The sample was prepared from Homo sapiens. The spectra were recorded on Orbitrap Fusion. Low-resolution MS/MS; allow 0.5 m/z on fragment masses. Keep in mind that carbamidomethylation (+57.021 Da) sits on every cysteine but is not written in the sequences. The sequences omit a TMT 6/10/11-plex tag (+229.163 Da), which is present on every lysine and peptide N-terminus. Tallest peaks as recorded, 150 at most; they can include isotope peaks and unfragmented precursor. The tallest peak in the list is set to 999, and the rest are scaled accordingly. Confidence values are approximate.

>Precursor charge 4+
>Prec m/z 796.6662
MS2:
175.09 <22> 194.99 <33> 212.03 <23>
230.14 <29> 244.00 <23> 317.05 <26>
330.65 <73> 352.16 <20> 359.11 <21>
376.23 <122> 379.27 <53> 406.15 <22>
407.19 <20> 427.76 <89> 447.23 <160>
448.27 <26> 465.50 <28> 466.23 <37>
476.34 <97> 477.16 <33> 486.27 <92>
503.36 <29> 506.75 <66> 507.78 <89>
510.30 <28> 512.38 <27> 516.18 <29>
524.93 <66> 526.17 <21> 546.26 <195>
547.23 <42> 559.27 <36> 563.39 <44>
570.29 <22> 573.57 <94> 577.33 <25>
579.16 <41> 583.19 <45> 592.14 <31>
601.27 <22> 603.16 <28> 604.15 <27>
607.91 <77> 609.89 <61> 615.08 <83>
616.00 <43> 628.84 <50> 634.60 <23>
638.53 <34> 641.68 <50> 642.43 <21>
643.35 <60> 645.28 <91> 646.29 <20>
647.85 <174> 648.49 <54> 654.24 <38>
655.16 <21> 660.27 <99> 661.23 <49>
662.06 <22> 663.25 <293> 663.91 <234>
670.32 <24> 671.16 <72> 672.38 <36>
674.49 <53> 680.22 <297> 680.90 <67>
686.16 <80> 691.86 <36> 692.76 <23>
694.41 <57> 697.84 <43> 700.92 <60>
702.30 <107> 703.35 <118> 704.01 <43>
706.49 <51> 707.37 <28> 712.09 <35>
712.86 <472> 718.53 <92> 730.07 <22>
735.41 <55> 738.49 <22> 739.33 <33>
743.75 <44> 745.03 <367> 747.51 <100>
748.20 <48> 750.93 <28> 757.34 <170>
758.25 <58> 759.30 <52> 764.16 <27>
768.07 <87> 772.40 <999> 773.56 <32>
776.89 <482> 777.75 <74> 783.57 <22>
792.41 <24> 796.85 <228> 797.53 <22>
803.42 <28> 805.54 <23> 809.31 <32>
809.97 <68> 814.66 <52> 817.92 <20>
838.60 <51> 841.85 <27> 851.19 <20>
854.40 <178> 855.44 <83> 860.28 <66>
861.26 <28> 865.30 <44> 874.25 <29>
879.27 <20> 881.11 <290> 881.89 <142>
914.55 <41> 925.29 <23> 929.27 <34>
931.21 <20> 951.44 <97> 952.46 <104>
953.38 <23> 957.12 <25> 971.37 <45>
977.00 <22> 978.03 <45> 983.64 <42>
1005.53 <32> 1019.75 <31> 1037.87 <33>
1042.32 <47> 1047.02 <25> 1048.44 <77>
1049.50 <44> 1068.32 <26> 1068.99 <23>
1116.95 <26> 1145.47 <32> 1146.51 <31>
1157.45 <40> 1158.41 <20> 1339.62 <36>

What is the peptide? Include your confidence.
SAGAENPRPFS(ph)PPRAPPPPPPPPPPPPR - 99%

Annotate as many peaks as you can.
175.09 (y1); 317.05 (b1); 427.76 (y8^2); 466.23 (y4); 476.34 (y9^2); 516.18 (b4); 546.26 (y5-NH3 or b9-H2O^2); 573.57 (y11^2); 645.28 (b5); 646.29 (b5 13C); 647.85 (b17-H3PO4^3 or b16^3); 660.27 (y6); 661.23 (y6 13C); 663.25 (b11-H3PO4^2); 680.22 (b18-H3PO4^3 or b17^3); 745.03 (b19^3 or b20-H3PO4^3); 757.34 (y7); 758.25 (y7 13C); 772.40 (precursor-H3PO4^4); 776.89 (y21^3); 854.40 (y8); 855.44 (y8 13C); 881.11 (y17^2); 951.44 (y9); 1048.44 (y10); 1049.50 (y10 13C); 1145.47 (y11); 1339.62 (y13)